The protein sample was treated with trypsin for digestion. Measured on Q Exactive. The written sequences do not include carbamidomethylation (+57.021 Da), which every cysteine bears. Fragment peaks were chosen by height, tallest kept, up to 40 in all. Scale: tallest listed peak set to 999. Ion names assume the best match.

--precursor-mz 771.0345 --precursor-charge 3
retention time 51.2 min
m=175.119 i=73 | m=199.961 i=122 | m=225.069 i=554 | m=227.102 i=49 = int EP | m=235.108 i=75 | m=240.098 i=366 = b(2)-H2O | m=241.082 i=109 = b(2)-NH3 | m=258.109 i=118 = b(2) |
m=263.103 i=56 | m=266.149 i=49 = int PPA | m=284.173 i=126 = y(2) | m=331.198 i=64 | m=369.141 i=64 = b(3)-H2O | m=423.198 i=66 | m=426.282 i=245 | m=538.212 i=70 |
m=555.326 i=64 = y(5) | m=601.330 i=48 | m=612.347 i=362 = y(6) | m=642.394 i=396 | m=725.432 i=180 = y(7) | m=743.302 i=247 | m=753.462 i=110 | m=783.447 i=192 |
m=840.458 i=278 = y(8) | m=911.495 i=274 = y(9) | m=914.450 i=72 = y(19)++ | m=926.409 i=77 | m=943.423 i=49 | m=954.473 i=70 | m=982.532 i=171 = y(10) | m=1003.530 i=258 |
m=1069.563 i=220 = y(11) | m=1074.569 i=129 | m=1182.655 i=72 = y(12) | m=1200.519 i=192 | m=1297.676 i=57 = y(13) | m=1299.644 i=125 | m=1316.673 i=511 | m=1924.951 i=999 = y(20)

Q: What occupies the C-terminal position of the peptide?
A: Residue: lysine (K).

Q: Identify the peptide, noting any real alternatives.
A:
1. EQEPPAMSGSDLSAADIGSLAHK [0.99]

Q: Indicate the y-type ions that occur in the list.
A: y2, y5, y6, y7, y8, y9, y10, y11, y12, y13, y19 and y20.